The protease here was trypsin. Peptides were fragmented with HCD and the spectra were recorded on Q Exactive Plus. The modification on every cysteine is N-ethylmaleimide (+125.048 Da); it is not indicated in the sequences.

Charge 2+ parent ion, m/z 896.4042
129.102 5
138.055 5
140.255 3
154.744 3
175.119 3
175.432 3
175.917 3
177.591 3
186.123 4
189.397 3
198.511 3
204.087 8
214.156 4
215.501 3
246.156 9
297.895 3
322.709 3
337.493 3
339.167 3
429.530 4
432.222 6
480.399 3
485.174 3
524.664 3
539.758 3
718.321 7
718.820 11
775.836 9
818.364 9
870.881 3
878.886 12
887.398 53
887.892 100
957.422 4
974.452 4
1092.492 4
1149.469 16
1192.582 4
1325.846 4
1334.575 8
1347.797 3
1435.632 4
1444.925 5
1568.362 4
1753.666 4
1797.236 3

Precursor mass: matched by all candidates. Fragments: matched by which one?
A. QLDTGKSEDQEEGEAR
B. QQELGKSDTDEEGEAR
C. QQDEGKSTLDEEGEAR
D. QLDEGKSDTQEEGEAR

A
Matched b and y ions by option: 10 for A, 3 for B, 3 for C and 8 for D.

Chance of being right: 99%
Fragment ions:
175.119	y1+
186.123	GK internal
214.156	a2+
246.156	y2+
339.167	b3-H2O+
432.222	y4+
718.321	y13++
718.820	y13++ iso1
775.836	y14++
818.364	y7+
887.398	precursor-H2O++
887.892	precursor-NH3++
957.422	b9-NH3+
974.452	b9+
1149.469	y10+
1334.575	y12+
1435.632	y13+